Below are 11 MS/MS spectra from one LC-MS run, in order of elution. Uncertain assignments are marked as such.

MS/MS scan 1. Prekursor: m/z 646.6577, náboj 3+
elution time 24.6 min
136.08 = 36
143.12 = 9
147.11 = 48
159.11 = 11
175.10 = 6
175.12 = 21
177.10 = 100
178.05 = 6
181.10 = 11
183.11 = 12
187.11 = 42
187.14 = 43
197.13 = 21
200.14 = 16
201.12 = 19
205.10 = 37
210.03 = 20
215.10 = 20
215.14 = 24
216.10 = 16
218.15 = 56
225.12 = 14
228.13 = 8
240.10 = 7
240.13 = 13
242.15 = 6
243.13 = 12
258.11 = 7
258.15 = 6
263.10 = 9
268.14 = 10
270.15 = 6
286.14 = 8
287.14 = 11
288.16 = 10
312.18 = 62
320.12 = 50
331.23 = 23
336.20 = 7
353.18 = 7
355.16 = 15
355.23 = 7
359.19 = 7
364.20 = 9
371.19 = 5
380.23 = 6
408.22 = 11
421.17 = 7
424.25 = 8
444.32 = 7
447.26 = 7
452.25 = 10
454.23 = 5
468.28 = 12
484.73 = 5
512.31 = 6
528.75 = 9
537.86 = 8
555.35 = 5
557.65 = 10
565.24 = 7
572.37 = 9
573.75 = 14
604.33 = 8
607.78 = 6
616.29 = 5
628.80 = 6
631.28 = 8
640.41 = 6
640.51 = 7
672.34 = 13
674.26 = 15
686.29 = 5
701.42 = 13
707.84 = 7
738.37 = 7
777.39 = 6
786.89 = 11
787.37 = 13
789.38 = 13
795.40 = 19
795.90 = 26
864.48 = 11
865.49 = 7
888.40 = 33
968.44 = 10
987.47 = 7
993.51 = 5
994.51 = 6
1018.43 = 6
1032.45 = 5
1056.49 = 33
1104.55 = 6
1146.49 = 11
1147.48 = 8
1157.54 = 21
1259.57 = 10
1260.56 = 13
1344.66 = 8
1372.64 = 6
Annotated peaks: nothing assigned
Likeliest peptide: unidentified

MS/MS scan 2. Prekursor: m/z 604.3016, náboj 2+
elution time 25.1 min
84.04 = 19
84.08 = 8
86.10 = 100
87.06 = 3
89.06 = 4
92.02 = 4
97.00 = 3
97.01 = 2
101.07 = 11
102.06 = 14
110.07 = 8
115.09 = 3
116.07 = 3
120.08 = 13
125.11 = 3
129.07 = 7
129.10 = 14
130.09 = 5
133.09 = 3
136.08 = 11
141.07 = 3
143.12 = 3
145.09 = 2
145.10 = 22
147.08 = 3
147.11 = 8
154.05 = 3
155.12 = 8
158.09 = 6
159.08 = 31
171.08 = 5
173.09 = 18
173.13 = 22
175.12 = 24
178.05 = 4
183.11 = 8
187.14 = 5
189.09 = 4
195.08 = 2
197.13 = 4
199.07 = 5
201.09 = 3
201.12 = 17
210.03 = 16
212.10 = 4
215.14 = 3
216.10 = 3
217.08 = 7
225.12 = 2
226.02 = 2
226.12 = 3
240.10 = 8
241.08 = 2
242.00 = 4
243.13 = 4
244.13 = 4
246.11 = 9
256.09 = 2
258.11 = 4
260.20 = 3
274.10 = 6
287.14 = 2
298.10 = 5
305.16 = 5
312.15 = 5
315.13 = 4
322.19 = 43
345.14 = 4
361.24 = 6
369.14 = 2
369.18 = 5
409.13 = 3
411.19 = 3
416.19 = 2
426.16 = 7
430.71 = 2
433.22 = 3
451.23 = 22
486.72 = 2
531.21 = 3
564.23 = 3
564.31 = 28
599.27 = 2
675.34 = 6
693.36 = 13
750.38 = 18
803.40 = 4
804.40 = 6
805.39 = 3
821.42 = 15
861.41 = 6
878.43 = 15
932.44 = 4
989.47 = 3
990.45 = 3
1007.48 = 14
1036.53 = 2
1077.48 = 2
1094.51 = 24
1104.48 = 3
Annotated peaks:
84.04 E-H2O immonium
86.10 L/I immonium
101.07 Q immonium
102.06 E immonium
120.08 F immonium
158.09 y1-NH3
173.13 a2
175.12 y1
183.11 b2-H2O
201.12 b2
215.14 int EL-CO
225.12 int EL-H2O
240.10 int QE-H2O
243.13 int EL
246.11 int SE(cam)-CO
256.09 int SE(cam)-H2O
258.11 int QE
274.10 int SE(cam)
287.14 int E(cam)Q-CO
305.16 y2-NH3
315.13 int E(cam)Q
322.19 y2
369.18 b3-H2O
433.22 y3-H2O
451.23 y3
531.21 int SE(cam)QE
564.31 y4
675.34 y5-H2O
693.36 y5
803.40 y6-H2O
821.42 y6
989.47 y7-H2O
990.45 y7-NH3
1007.48 y7
1077.48 y8-NH3
1094.51 y8
Likeliest peptide: LSE(cam)QELEFR
Match confidence: 65%
Other contenders: LSEQE(cam)LEFR - 10%
Localization is not certain.

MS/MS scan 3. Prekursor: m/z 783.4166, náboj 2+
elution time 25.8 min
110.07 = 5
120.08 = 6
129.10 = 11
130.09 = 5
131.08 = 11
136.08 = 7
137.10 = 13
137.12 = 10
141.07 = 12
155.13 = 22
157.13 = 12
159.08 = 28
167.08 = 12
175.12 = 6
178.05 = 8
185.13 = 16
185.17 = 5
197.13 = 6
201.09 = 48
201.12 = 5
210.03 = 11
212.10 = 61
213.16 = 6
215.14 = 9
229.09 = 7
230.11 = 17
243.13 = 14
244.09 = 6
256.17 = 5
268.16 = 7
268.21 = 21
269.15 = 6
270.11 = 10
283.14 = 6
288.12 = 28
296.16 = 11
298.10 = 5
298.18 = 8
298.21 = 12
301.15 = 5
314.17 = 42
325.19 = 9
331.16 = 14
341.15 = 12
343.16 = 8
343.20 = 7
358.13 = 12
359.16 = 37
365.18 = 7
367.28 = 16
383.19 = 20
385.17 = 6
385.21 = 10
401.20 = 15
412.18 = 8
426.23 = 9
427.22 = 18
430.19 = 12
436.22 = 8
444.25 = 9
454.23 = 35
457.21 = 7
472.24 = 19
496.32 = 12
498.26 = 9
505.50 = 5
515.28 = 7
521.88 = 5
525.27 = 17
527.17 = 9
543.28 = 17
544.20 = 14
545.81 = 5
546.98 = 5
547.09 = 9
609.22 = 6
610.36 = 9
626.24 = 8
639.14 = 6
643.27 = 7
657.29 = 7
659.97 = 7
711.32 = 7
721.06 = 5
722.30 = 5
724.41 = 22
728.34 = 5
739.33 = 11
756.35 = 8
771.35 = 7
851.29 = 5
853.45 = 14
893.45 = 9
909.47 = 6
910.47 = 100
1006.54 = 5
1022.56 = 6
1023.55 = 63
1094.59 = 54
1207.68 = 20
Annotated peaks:
131.08 a2
137.12 y1-H2O
141.07 b2-H2O
155.13 y1
157.13 int LA-CO
159.08 b2
185.13 int LA
185.17 int VL-CO
201.09 int AE
212.10 b3-H2O
213.16 int VL
215.14 int EL-CO
229.09 int NN
230.11 b3
243.13 int EL
244.09 int EN
268.21 y2
270.11 int SAE-H2O
288.12 int SAE
296.16 int AEL-H2O
298.21 int LAL
314.17 int AEL
331.16 a4
341.15 b4-H2O
343.16 int NEV
359.16 b4
367.28 y3
385.21 int AELA
401.20 int SAEL
444.25 a5
454.23 b5-H2O
457.21 int NNEV
472.24 b5
496.32 y4
515.28 a6
525.27 b6-H2O
543.28 b6
610.36 y5
724.41 y6
853.45 y7
893.45 y8-NH3
910.47 y8
1006.54 y9-NH3
1023.55 y9
1094.59 y10
1207.68 y11
Likeliest peptide: ASAELALGENNEVLK(+8)
Match confidence: 99%
Modified residues: a heavy SILAC label on K15
Matched intensity: 69%
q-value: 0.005
Protein match: Aspartate aminotransferase, mitochondrial (Got2, P05202)
Residues: 108-122
Taxon: Mus musculus

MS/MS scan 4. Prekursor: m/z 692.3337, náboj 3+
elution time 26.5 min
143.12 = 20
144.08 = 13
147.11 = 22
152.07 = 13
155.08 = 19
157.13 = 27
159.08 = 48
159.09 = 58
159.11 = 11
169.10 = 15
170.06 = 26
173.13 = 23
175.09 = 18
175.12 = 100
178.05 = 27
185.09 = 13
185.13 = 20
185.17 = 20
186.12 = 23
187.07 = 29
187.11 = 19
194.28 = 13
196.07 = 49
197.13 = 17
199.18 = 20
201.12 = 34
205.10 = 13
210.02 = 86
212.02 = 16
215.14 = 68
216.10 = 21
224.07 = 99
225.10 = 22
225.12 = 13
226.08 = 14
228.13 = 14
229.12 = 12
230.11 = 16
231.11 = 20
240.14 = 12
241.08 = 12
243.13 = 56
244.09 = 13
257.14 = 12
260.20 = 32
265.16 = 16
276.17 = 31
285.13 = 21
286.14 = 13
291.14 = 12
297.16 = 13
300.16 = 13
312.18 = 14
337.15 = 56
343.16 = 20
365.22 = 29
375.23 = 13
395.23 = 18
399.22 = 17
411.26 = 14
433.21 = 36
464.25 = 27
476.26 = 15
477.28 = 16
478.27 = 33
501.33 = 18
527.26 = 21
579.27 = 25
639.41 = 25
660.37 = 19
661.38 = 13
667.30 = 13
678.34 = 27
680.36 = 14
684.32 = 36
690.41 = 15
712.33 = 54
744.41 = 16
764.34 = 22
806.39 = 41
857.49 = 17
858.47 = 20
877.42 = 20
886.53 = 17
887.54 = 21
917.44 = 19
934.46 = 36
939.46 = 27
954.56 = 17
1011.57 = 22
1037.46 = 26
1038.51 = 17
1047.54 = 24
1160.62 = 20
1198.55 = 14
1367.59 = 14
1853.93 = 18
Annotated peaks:
230.11 y4-NH3++
257.14 a2
285.13 b2
476.26 y4
527.26 b4
712.33 b6
764.34 y6
877.42 y7
939.46 b8
1037.46 y8
1038.51 b9
1198.55 b10
Likeliest peptide: HFIEQGINVC(cam)LC(cam)QSYAK(+8)
Match confidence: 60%

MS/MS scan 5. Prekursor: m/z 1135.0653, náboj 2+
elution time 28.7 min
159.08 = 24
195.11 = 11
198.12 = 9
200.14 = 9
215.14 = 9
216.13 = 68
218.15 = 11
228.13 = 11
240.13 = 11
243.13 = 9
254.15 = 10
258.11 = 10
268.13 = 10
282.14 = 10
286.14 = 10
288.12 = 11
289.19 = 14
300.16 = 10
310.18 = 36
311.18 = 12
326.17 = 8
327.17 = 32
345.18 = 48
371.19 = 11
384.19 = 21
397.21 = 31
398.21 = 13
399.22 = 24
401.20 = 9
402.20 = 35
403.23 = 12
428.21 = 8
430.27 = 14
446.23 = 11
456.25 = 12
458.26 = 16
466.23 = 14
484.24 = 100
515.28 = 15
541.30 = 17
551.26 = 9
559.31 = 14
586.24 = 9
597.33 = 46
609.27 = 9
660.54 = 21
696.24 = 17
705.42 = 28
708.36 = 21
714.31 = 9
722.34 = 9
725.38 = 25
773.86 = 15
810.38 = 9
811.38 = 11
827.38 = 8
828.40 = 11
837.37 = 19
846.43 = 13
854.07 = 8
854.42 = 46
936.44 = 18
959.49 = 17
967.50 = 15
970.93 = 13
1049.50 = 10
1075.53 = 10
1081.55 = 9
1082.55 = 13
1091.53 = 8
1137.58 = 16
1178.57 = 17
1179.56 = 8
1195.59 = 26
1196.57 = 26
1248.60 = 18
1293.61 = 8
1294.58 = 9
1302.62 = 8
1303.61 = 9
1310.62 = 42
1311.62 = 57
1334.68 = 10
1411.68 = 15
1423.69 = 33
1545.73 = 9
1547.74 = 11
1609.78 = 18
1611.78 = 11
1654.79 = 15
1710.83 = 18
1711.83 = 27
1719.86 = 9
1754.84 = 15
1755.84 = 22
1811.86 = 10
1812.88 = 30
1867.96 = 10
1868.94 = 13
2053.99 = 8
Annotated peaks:
198.12 b2-H2O
200.14 int NI-CO
215.14 int LT
216.13 b2
228.13 int NI
243.13 int EL
258.11 int EQ
282.14 int E(cam)I-H2O
288.12 int TE(cam)
300.16 int E(cam)I
310.18 y2
327.17 b3-H2O
345.18 b3
371.19 int IEQ
397.21 y3
401.20 int TE(cam)I
430.27 a4
458.26 b4
466.23 y4-H2O
484.24 y4
541.30 b5-H2O
559.31 b5
597.33 y5
708.36 b12++
725.38 y6
828.40 b7-H2O
846.43 b7
854.42 y7
959.49 b8
967.50 y8
1081.55 y9
1082.55 y18-H2O++
1178.57 y10-NH3
1195.59 y10
1293.61 y11-NH3
1302.62 b11
1303.61 b11 isotope
1310.62 y11
1423.69 y12
1609.78 y13
1654.79 b14-H2O
1710.83 y14
1711.83 y14 isotope
1811.86 y15
2053.99 y17
Likeliest peptide: SKELTTE(cam)IDNNIEQISSYK
Match confidence: 75%

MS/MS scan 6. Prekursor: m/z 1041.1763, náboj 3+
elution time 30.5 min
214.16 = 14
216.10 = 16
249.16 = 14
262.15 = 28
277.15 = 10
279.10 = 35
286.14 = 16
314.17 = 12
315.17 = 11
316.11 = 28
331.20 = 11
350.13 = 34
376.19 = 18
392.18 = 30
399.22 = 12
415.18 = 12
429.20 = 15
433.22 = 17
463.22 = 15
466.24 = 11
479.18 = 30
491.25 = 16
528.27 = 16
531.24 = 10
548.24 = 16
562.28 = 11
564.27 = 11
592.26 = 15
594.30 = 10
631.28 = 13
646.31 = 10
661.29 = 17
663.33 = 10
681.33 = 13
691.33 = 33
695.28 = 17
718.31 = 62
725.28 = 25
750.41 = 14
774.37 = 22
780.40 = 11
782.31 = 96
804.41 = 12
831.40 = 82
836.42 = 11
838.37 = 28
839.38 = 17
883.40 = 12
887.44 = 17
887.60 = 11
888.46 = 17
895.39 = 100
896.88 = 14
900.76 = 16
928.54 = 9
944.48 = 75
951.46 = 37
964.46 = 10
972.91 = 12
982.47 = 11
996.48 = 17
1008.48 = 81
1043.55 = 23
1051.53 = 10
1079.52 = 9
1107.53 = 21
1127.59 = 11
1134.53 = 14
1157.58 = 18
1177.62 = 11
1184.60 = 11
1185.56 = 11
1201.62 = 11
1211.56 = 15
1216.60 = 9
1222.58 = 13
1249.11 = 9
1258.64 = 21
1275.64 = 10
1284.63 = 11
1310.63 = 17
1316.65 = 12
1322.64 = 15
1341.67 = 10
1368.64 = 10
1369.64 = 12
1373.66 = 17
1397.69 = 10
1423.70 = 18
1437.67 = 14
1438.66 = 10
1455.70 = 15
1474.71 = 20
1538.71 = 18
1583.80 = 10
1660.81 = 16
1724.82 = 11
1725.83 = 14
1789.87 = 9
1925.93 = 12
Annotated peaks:
262.15 y2
314.17 int AEI
315.17 int QSV
316.11 int DAE
350.13 int YDA
376.19 y3
392.18 int LYD
429.20 int DAEI
463.22 int LYDA
466.24 int SQIH
479.18 int YDAE
491.25 b4
548.24 y4
562.28 b5
631.28 y5-CH4SO
663.33 a6
691.33 b6
695.28 y5
718.31 y6-CH4SO
782.31 y6
804.41 b7
831.40 y7-CH4SO
895.39 y7
944.48 y8-CH4SO
1008.48 y8
1043.55 y9-CH4SO
1107.53 y9
1157.58 y10-CH4SO
1258.64 y11-CH4SO
1322.64 y11
1373.66 b24++
1397.69 b12
1437.67 y12
1474.71 y13-CH4SO
1538.71 y13
1583.80 b14
1660.81 y15-CH4SO
1724.82 y15
1725.83 y15 isotope
1925.93 y17-CH4SO
Likeliest peptide: VLYDAEISQIHQSVTDTNVILSM(ox)D(cam)NSR
Match confidence: 75%

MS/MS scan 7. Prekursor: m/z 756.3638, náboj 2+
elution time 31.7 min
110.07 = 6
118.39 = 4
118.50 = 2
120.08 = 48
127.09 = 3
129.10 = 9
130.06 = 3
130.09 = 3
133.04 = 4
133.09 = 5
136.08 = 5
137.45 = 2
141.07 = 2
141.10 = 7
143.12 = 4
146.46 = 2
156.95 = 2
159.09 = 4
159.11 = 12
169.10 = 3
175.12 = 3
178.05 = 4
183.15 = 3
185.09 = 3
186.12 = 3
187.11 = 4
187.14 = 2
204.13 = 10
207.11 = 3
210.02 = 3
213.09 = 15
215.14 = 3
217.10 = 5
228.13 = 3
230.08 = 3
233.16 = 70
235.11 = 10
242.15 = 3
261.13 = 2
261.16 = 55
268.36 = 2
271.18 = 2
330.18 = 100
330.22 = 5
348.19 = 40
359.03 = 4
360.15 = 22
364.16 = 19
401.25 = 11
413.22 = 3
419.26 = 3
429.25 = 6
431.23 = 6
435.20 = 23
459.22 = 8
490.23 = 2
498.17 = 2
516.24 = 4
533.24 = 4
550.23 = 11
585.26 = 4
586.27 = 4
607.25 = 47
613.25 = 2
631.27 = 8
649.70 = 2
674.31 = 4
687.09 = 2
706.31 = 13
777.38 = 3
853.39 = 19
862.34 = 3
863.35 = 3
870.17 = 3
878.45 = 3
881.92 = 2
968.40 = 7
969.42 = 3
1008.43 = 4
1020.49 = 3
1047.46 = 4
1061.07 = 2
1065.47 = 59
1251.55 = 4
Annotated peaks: nothing assigned
Likeliest peptide: no peptide assigned

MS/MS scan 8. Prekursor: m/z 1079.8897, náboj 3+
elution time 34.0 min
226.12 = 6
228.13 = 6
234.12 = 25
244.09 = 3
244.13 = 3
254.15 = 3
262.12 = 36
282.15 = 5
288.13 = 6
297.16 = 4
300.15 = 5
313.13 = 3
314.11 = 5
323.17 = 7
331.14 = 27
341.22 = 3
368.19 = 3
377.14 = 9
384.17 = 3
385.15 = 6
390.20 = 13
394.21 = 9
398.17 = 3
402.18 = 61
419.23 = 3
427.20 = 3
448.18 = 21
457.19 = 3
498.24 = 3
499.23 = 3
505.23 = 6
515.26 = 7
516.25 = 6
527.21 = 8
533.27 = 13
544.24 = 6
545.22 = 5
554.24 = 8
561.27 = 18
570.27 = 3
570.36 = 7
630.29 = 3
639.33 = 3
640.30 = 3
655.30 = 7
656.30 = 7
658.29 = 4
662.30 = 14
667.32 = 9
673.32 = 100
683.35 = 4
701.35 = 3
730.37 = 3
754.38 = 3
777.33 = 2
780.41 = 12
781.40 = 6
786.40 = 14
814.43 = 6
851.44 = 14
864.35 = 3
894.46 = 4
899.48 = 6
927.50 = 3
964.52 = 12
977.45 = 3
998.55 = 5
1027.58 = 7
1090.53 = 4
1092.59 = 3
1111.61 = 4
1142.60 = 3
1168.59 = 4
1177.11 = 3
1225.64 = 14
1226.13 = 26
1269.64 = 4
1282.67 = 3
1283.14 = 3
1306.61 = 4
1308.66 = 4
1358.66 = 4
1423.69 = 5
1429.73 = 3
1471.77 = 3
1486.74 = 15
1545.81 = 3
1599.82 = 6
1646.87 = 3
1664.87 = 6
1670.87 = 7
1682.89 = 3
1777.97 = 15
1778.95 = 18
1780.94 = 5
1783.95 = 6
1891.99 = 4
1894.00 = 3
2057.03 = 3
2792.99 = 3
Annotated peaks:
226.12 int PQ
228.13 int IN
234.12 a2
244.09 int NE
244.13 int DK
262.12 b2
282.15 int S(fo)AI-H2O
297.16 int PQA
300.15 int S(fo)AI
323.17 int PPQ
341.22 int IIN
377.14 b3
390.20 y3
394.21 int PPQA
398.17 int PADN
448.18 b4
505.23 y4
527.21 int PADNE
533.27 a5
544.24 b5-NH3
554.24 int PPQAC(cam)
561.27 b5
570.27 int PQAC(cam)I
655.30 y6-H2O
667.32 int PPQAC(cam)I
673.32 y6
786.40 y7
899.48 y8
1027.58 y9
1142.60 y10
1168.59 y22-NH3++
1177.11 y22++
1225.64 y23++
1282.67 y24++
1429.73 y13
1486.74 y14
1599.82 y15
1670.87 y16
1783.95 y17
Likeliest peptide: NFS(fo)AIINPPQAC(cam)ILAIGASEDKLIPADNEK
Match confidence: 70%

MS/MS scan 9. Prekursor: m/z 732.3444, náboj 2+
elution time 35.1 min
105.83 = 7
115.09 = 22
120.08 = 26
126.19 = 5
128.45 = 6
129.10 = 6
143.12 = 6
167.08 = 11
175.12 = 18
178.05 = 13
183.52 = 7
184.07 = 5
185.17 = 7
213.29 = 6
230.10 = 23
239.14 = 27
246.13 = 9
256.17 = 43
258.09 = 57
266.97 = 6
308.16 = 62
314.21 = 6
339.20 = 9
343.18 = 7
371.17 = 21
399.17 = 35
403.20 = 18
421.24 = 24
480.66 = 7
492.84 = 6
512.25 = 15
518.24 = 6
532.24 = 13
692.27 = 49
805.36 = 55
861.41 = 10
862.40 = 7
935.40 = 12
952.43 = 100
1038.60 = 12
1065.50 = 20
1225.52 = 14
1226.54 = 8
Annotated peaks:
120.08 F immonium
175.12 y1
230.10 int PC(cam)-CO
239.14 b2
258.09 int PC(cam)
371.17 a3
399.17 b3
403.20 y3
512.25 b4
518.24 int PC(cam)IF
532.24 y4
692.27 y5
805.36 y6
935.40 y7-NH3
952.43 y7
1065.50 y8
Likeliest peptide: (fo)-LPC(cam)IFIC(cam)ENNR
Match confidence: 90%
Modified residues: formylation on the N-terminus, carbamidomethylation on C3 and carbamidomethylation on C7
Matched intensity: 60%
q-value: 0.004
Protein match: Pyruvate dehydrogenase E1 component subunit alpha, somatic form, mitochondrial (Pdha1, P35486)
Residues: 216-226
Taxon: Mus musculus

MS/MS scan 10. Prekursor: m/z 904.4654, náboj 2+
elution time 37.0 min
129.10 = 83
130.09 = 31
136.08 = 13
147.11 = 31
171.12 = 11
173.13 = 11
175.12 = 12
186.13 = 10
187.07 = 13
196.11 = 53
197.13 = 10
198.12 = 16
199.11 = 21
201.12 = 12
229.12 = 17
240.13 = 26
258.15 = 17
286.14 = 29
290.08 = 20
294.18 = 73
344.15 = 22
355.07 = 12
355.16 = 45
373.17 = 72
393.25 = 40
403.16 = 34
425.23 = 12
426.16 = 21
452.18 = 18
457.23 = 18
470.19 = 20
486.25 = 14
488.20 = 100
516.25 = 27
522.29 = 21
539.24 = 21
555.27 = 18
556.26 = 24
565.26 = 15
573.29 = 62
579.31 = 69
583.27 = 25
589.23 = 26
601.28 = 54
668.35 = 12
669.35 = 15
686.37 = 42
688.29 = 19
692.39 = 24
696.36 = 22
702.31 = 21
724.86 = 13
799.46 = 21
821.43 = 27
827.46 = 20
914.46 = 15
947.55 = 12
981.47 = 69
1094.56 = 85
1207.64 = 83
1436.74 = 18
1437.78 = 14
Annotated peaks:
129.10 y1-H2O
130.09 y1-NH3
147.11 y1
187.07 int GE
201.12 int DI-CO
229.12 int DI
240.13 b2-H2O
258.15 b2
286.14 int GEV
290.08 int C(cam)E
294.18 y2
344.15 int DDI
355.16 b3-H2O
373.17 b3
393.25 y3
403.16 int IC(cam)E
457.23 int DDII
470.19 b4-H2O
488.20 b4
516.25 int IIC(cam)E
522.29 y4
573.29 a5
579.31 y5
583.27 b5-H2O
601.28 b5
692.39 y6
696.36 b6-H2O
799.46 a7
821.43 y7
827.46 b7
981.47 y8
1094.56 y9
1207.64 y10
Likeliest peptide: (fo)-TKDDIIIC(cam)EIGEVFK
Match confidence: 85%
Modified residues: formylation on the N-terminus and carbamidomethylation on C8
Matched intensity: 72%
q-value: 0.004
Protein match: Sorting and assembly machinery component 50 homolog (Samm50, Q8BGH2)
Residues: 58-72
Taxon: Mus musculus

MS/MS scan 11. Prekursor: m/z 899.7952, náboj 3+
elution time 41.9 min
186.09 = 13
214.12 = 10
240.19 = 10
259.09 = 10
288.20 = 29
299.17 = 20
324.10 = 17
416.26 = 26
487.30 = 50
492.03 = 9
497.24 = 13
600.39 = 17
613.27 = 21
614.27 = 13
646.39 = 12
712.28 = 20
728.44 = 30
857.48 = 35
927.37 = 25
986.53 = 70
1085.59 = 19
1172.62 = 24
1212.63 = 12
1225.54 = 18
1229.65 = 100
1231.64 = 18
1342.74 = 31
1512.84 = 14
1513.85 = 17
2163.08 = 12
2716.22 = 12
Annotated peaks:
186.09 int QG
259.09 int EE
288.20 y2
299.17 int IQG
324.10 b2
416.26 y3
487.30 y4
600.39 y5
728.44 y6
857.48 y7
986.53 y8
1085.59 y9
1172.62 y10
Likeliest peptide: YC(cam)MQLSQIQGLISSVEEQLAQLR at M+3
Match confidence: 90%
Modified residues: carbamidomethylation on C2
Matched intensity: 50%

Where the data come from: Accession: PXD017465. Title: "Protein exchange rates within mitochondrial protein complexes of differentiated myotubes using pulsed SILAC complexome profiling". The sample originates from Mus musculus. The sample: strain: C2C12; material: differentiated myotubes, mitochondrial fraction; treatment: pulsed SILAC heavy arginine and lysine; time: 6 hours labelling. Digestion: trypsin. These are HCD spectra acquired on Q Exactive.